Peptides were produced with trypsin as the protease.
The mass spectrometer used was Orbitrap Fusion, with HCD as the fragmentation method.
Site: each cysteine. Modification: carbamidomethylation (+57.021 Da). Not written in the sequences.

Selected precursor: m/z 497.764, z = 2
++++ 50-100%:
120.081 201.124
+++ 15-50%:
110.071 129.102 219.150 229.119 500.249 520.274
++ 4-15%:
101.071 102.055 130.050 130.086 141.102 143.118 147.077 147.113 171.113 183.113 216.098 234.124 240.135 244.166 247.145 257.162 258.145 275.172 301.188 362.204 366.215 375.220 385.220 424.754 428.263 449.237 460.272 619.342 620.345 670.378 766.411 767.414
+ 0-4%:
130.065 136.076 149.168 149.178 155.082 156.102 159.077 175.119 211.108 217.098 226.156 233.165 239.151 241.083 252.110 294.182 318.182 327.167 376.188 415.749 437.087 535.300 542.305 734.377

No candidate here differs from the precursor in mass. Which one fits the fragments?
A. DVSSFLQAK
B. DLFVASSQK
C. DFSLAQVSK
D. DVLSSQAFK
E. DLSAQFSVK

Pick B, DLFVASSQK. The counts of b and y ions that match are 1 for A, 9 for B, 1 for C, 3 for D and 3 for E.

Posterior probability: 99%
What each peak is:
| m/z | ion |
|---|---|
| 101.071 | immonium Q |
| 120.081 | immonium F |
| 129.102 | y1-H2O |
| 130.086 | y1-NH3 |
| 143.118 | internal VA-CO |
| 147.113 | y1 |
| 159.077 | internal AS |
| 171.113 | internal VA |
| 201.124 | a2 |
| 211.108 | b2-H2O |
| 216.098 | internal SQ |
| 219.150 | internal FV-CO |
| 229.119 | b2 |
| 247.145 | internal FV |
| 257.162 | y2-H2O |
| 258.145 | y2-NH3 |
| 275.172 | y2 |
| 318.182 | internal FVA |
| 362.204 | y3 |
| 376.188 | b3 |
| 449.237 | y4 |
| 520.274 | y5 |
| 619.342 | y6 |
| 766.411 | y7 |